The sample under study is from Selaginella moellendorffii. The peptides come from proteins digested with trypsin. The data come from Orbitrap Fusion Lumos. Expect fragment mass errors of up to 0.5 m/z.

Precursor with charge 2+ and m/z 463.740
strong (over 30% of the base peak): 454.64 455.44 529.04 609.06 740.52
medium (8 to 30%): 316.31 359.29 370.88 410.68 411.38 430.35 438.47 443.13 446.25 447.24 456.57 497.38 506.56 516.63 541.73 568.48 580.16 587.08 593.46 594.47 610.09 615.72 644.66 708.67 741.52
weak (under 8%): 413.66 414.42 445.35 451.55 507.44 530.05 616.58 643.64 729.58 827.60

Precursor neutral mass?
925.465 Da = 2 × (m/z − 1.00728).

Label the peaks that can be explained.
359.29: y3, 430.35: y4, 593.46: y5, 740.52: y6, 370.88: y6(2+), 827.60: y7, 497.38: b4, 568.48: b5, 316.31: b3-18, 454.64: precursor-18(2+), 594.47: y5+i, 741.52: y6+i

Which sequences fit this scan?
VSFYAPSR
Est. probability: 99%

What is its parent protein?
SOUL heme-binding protein (SELMODRAFT_442995, D8RYN2), residues 639 to 646.